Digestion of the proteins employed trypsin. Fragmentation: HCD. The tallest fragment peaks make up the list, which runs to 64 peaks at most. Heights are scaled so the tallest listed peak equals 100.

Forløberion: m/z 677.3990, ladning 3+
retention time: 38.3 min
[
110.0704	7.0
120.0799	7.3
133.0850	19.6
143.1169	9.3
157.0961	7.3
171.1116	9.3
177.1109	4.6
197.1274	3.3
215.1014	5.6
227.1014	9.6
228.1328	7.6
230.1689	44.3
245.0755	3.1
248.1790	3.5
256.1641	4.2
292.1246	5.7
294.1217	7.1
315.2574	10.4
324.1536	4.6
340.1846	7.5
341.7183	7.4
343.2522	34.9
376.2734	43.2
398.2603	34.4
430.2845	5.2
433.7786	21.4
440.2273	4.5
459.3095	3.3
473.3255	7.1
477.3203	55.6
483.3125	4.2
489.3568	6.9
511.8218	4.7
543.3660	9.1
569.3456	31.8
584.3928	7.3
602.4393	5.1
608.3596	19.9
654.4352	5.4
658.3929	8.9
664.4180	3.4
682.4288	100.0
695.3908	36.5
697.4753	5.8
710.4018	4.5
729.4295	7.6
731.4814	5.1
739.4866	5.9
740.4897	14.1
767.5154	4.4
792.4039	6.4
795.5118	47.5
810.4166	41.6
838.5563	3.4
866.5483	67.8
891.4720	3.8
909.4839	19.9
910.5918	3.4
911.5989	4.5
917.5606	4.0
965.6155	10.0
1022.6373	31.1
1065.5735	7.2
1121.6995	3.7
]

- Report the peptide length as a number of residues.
  The peptide has 15 residues.

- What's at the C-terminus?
  The residue is lysine (K).

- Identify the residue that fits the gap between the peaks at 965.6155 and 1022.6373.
  Taking the difference yields 57.0218, in agreement with glycine (G), residue mass 57.0215.

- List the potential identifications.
  (tmt)-IPELLAVGVVDSMTK(tmt)
Match confidence: very high
Other possibilities: nothing close

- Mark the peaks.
  376.27 -> y1+, 477.32 -> y2+, 608.36 -> y3+, 695.39 -> y4+, 810.42 -> y5+, 909.48 -> y6+, 1065.57 -> y8+, 343.25 -> b1+, 569.35 -> b3+, 682.43 -> b4+, 795.51 -> b5+, 866.55 -> b6+, 965.62 -> b7+, 1022.64 -> b8+, 1121.70 -> b9+, 459.31 -> y2-H2O+, 792.40 -> y5-H2O+, 891.47 -> y6-H2O+, 664.42 -> b4-H2O+, 315.26 -> a1+, 654.44 -> a4+, 767.52 -> a5+, 838.56 -> a6+, 143.12 -> internal AV-CO, 157.10 -> internal VG, 171.11 -> internal AV, 215.10 -> internal VD, 227.10 -> internal PE, 228.13 -> internal AVG, 256.16 -> internal VGV, 340.18 -> internal PEL, 230.17 -> cleaved tag

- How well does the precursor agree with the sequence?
  That is an error of -7.2 ppm, since the calculated m/z is 677.4039.